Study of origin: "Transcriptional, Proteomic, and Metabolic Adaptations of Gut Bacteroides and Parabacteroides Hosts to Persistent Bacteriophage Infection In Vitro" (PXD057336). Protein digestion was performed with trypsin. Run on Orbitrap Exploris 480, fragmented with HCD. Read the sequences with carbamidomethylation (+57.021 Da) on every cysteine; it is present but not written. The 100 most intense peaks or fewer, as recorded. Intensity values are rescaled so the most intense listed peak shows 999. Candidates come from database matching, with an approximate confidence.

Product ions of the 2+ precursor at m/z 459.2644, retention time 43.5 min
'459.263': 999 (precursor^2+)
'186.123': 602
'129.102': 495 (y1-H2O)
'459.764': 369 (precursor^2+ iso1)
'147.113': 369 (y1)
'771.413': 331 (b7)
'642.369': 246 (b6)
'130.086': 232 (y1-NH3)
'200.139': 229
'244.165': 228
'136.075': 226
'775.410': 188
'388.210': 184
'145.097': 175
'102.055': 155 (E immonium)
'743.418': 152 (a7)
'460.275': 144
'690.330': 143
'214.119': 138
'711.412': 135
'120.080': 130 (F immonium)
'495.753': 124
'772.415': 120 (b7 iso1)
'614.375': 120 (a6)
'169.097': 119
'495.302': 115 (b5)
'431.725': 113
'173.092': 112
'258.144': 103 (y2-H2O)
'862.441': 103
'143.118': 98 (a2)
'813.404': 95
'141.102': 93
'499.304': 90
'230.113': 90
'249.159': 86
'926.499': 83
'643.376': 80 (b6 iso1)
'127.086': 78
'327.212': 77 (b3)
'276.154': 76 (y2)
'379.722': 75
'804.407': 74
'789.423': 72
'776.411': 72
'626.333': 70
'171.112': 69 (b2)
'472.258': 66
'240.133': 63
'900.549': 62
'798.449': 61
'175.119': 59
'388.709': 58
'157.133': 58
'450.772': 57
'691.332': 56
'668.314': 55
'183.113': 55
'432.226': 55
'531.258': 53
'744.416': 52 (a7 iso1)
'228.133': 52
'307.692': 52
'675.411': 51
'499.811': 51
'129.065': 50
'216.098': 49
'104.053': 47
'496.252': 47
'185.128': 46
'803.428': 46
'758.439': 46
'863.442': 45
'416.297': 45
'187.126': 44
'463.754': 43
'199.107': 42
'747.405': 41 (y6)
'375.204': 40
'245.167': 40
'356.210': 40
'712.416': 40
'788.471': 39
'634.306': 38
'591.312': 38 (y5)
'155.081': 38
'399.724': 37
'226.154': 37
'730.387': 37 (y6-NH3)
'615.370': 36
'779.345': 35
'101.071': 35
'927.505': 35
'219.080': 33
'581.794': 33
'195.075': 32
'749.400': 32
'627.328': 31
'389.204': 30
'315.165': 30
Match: GIRPAFEK (confidence 0.95)
Modifications: none
Elemental formula: C42H68N12O11
Bond coverage: 5 of 7
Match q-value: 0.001